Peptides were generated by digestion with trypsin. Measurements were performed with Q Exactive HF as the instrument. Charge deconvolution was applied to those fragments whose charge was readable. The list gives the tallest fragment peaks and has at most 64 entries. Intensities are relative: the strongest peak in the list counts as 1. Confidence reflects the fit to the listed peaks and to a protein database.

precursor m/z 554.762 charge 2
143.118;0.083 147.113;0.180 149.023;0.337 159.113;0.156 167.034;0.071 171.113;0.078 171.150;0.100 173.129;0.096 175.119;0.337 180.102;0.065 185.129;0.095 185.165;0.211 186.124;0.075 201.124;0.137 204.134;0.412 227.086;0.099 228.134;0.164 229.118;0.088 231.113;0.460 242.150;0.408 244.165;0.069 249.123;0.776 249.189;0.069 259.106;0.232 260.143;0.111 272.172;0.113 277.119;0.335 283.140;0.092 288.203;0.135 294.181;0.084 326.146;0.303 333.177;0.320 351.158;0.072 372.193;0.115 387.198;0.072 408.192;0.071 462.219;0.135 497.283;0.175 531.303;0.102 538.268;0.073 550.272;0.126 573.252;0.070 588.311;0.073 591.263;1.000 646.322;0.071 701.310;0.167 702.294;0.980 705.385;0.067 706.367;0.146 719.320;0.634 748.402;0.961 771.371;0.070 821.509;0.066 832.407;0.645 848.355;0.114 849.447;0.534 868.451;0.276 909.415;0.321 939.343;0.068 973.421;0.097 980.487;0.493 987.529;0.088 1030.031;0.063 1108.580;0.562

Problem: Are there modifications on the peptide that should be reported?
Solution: Negative.

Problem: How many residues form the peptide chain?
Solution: It contains 9 residues.

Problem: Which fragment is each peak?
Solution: 147.113: y1, 186.124: y2-H2O, 204.134: y2, 242.150: int LQ, 249.123: a2, 259.106: b2-H2O, 277.119: b2, 333.177: y3, 351.158: y6-H2O 2+, 372.193: b3-H2O, 408.192: y7-NH3 2+, 462.219: y4, 573.252: y5-H2O, 591.263: y5, 701.310: y6-H2O, 702.294: y6-NH3, 719.320: y6, 832.407: y7

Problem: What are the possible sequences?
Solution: EFLQEEEGK
ID confidence: almost certain

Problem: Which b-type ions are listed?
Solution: b2.

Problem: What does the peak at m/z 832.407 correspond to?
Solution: At m/z 832.407: y7, corresponding to the last 7 residues (LQEEEGK), charge 1+.

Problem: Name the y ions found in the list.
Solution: y1, y2, y3, y4, y5, y6 and y7.